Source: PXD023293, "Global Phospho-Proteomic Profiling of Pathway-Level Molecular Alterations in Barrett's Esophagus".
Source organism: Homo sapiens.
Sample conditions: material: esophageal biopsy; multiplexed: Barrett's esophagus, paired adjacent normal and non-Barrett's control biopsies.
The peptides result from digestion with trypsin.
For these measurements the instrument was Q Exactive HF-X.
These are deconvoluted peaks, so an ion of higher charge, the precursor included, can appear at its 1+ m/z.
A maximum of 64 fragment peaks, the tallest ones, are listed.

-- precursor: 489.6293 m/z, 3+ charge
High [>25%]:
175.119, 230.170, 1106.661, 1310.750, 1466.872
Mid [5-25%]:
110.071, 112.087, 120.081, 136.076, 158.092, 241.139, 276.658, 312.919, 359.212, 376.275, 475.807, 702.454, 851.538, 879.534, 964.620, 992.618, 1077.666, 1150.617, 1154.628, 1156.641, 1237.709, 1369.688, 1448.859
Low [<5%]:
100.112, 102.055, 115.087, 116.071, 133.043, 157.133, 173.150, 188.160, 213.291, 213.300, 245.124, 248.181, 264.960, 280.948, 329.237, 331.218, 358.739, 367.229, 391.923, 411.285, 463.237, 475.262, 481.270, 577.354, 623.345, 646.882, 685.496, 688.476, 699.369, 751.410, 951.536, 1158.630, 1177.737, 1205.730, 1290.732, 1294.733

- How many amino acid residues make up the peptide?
  Residue count: 8.

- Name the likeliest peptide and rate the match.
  {"[+229.1629]-EK[+229.1629]YLNVSR": "99%"}

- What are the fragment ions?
  175.119 [y(1)]; 475.262 [y(4)]; 751.410 [y(6)]; 359.212 [b(1)]; 358.739 [b(2)^2]; 879.534 [b(3)]; 992.618 [b(4)]; 1106.661 [b(5)]; 1205.730 [b(6)]; 646.882 [b(7)^2]; 158.092 [y(1)-17]; 245.124 [y(2)-17]; 331.218 [a(1)]; 688.476 [a(2)]; 851.538 [a(3)]; 964.620 [a(4)]; 1177.737 [a(6)]; 1466.872 [parent]; 102.055 [immonium E]; 112.087 [immonium R-17]; 136.076 [immonium Y]; 230.170 [cleaved tag]

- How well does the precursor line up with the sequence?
  A theoretical m/z of 489.6292 puts the error at +0.1 ppm.

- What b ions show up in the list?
  b1, b2, b3, b4, b5, b6 and b7.

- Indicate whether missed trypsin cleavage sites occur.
  Missed cleavages: 1; C-terminal to K2.

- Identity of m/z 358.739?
  The ion b(2)^2 gives the peak at m/z 358.739; it corresponds to the first 2 residues (EK), charge 2+.